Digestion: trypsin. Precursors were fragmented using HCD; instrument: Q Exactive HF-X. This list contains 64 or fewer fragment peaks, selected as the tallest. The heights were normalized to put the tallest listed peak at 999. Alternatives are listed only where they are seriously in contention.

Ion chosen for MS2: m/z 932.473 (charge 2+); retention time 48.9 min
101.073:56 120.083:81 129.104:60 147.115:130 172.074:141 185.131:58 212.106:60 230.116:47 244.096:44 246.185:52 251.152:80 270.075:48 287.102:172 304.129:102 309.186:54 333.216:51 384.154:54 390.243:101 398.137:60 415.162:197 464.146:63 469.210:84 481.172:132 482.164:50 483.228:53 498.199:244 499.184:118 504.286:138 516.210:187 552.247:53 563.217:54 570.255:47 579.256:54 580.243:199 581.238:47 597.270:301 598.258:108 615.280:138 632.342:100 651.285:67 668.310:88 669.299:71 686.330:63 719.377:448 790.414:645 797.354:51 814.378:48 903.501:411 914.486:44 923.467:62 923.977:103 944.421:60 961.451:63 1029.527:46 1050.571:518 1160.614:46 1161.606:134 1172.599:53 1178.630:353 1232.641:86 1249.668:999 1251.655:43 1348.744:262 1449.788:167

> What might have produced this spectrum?
NGDQTVAQFIASQNGSVK
How sure: 99%

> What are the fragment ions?
immonium Q = 101.07, immonium F = 120.08, y1-H2O = 129.10, y1 = 147.12, b2 = 172.07, int(IA) = 185.13, int(QT-H2O) = 212.11, int(QT) = 230.12, int(DQ) = 244.10, y2 = 246.19, b3-NH3 = 270.08, b3 = 287.10, y3 = 333.22, y4 = 390.24, b4-NH3 = 398.14, b4 = 415.16, b5-H2O = 498.20, b5-NH3 = 499.18, y5 = 504.29, b5 = 516.21, b6-H2O = 597.27, b6-NH3 = 598.26, b6 = 615.28, y6 = 632.34, b7-H2O = 668.31, y7 = 719.38, y8 = 790.41, b8-NH3 = 797.35, b8 = 814.38, y9 = 903.50, prec-H2O^2+ = 923.47, prec-H2O^2+ isotope = 923.98, b9-NH3 = 944.42, b9 = 961.45, y10 = 1050.57, y11-H2O = 1160.61, y11-NH3 = 1161.61, y11 = 1178.63, y12-NH3 = 1232.64, y12 = 1249.67, y13 = 1348.74, y14 = 1449.79

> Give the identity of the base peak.
For m/z 1249.668, the assignment is y12: the last 12 residues (AQFIASQNGSVK), charge 1+.

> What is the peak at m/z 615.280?
What appears at m/z 615.280 is b6, namely the first 6 residues (NGDQTV), charge 1+.